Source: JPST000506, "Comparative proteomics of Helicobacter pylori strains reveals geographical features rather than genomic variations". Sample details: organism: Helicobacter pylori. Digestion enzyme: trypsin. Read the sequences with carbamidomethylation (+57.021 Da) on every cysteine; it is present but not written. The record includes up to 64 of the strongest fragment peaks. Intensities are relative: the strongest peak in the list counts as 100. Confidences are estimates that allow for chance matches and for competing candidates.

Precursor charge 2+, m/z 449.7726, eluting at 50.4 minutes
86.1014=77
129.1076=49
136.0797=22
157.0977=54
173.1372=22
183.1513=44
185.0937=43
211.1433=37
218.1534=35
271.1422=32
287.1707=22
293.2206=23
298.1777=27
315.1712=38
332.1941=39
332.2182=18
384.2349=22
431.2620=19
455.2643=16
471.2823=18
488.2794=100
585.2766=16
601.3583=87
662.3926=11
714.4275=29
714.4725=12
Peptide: SPILGVNAK (more likely than not, 70%); alternatively SPLLGVNAK (less likely, 25%)
Leucine and isoleucine cannot be told apart here.
Precursor neutral mass: 897.531 Da
Marked peaks, taking the likeliest candidate:
| m/z | ion |
|---|---|
| 157.10 | a(2) |
| 183.15 | int PI-CO |
| 185.09 | b(2) |
| 211.14 | int PI |
| 218.15 | y(2) |
| 271.14 | int GVN |
| 298.18 | b(3) |
| 315.17 | y(3)-NH3 |
| 332.19 | y(3) |
| 431.26 | y(4) |
| 488.28 | y(5) |
| 601.36 | y(6) |